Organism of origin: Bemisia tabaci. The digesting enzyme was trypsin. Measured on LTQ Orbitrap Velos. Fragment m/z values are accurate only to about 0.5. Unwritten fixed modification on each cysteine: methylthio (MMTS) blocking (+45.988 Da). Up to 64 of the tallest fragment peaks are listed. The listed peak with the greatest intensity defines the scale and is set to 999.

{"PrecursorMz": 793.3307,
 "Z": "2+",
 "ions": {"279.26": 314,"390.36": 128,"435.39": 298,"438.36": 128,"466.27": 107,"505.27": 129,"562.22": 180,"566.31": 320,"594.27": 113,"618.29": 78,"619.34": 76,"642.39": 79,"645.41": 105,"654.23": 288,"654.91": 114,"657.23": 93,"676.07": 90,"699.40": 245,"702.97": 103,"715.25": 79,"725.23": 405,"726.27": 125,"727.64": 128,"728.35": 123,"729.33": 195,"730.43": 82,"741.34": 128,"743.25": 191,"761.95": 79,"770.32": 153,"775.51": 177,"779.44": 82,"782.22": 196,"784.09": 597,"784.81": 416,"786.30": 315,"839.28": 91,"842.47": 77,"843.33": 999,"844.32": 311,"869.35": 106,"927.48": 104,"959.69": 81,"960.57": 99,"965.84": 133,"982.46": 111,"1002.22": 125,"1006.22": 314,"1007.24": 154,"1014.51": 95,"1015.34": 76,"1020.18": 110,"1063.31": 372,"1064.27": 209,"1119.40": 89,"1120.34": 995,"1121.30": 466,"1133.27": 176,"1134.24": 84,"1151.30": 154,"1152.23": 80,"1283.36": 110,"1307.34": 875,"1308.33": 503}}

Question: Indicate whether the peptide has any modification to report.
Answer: No reportable modification.

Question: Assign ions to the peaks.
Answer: {"y2 +PY": 279.26, "y3 +R": 435.39, "y4 +M": 566.31, "y5 +Y": 729.33, "y6 +G": 786.30, "y7 +G": 843.33, "y8 +Y": 1006.22, "y9 +G": 1063.31, "y10 +G": 1120.34, "y11 +Y": 1283.36, "y11++": 642.39, "y13++ +GG": 699.40, "b5": 466.27, "b8 +GGY": 743.25, "b11 +GGY": 1020.18, "b12 +M": 1151.30, "b13 +R": 1307.34, "b14++ +P": 702.97, "b6-H2O": 505.27, "b7-H2O": 562.22, "b8-H2O": 725.23, "b9-H2O": 782.22, "b10-H2O": 839.28, "b11-H2O": 1002.22, "b12-H2O": 1133.27, "a8": 715.25, "parent-H2O++": 784.09, "b8-H2O iso1": 726.27, "y5 iso1": 730.43, "y7 iso1": 844.32, "y8 iso1": 1007.24, "y9 iso1": 1064.27, "y10 iso1": 1121.30, "b12-H2O iso1": 1134.24, "b12 iso1": 1152.23, "b13 iso1": 1308.33}

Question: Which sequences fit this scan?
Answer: MGGGYGGYGGYMRPY (near certain, 99%)

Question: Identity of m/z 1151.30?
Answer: m/z: 1151.30 | Ion: b12 | Description: the first 12 residues (MGGGYGGYGGYM), charge 1+

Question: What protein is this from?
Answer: Nucleolin-like protein (BEMITA_LOCUS8247, A0A7S5LJW4), residues 355 to 369.

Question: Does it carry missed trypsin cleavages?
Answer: Zero.

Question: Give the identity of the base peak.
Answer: m/z 843.33 is due to y7, that is, the last 7 residues (GGYMRPY), charge 1+.